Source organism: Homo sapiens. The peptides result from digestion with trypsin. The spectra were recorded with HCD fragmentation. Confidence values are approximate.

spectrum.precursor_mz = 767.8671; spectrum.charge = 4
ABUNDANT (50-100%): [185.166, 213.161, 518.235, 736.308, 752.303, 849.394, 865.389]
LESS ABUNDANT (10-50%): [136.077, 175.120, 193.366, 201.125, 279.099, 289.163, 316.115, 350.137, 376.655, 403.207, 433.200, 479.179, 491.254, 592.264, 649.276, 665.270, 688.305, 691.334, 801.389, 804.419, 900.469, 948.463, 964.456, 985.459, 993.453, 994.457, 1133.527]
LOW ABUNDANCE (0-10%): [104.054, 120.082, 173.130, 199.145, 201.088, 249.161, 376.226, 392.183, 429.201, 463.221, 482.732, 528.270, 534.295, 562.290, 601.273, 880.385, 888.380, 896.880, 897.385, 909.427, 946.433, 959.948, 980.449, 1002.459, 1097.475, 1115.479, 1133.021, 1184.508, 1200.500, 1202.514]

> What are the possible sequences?
VLYDAELSQMQTHVSDTSVVLSM(ox)DNNR
Posterior probability: 98%
Also possible: none

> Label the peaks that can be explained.
175.120 (y1), 289.163 (y2), 403.207 (y3), 518.235 (y4), 665.270 (y5), 752.303 (y6), 376.655 (y6++), 865.389 (y7), 433.200 (y7++), 964.456 (y8), 482.732 (y8++), 1133.021 (y20++), 213.161 (b2), 376.226 (b3), 491.254 (b4), 562.290 (b5), 691.334 (b6), 804.419 (b7), 909.427 (b16++), 959.948 (b17++), 601.273 (y5-CH4SO), 688.305 (y6-CH4SO), 801.389 (y7-CH4SO), 1133.527 (b10-NH3), 994.457 (b18-H2O++), 185.166 (a2), 534.295 (a5), 173.130 (internal-LS-CO), 199.145 (internal-VV), 201.088 (internal-AE), 201.125 (internal-LS), 279.099 (internal-YD), 316.115 (internal-DAE), 350.137 (internal-YDA), 392.183 (internal-LYD), 429.201 (internal-DAEL), 463.221 (internal-LYDA), 479.179 (internal-YDAE), 104.054 (imm M), 136.077 (imm Y)

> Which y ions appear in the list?
y1, y2, y3, y4, y5, y6, y7, y8 and y20.

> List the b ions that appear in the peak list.
b2, b3, b4, b5, b6, b7, b16 and b17.

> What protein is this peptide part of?
Keratin, type II cytoskeletal 4 (KRT4, P19013), residues 274 to 300.